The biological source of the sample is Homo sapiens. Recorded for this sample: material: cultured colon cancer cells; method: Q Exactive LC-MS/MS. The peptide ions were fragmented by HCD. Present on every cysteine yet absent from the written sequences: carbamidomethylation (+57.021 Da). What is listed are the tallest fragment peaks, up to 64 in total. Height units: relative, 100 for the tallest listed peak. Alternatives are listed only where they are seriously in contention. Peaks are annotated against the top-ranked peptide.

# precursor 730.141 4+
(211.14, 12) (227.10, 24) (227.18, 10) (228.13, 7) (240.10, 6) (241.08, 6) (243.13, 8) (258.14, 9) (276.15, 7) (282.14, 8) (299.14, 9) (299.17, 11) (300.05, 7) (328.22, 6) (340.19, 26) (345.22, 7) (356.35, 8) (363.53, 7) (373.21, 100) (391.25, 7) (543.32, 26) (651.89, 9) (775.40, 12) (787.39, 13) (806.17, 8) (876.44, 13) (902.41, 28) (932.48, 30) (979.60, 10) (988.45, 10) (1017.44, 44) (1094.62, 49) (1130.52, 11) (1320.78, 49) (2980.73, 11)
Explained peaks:
ion	m/z
y2	276.15
y3	373.21
y5	543.32
y7	787.39
y8	902.41
y9	1017.44
y10	1130.52
b2	227.18
b3	328.22
b9	979.60
b12	1320.78
y2-H2O	258.14
b12-H2O^2+	651.89
int PL	211.14
int EP	227.10
int LE	243.13
int EPL	340.19
Likeliest peptide: LLTTTPRPVIVEPLEQLDDEDGLPEK
Reliability: 0.90
Modifications: none
Elemental formula: C129H213N31O45
Explained intensity: 65%
Bonds covered: 11 of 25
Source protein: Splicing factor, proline- and glutamine-rich (SFPQ, P23246)
Protein's organism: Homo sapiens
Measured neutral mass: 2916.535 Da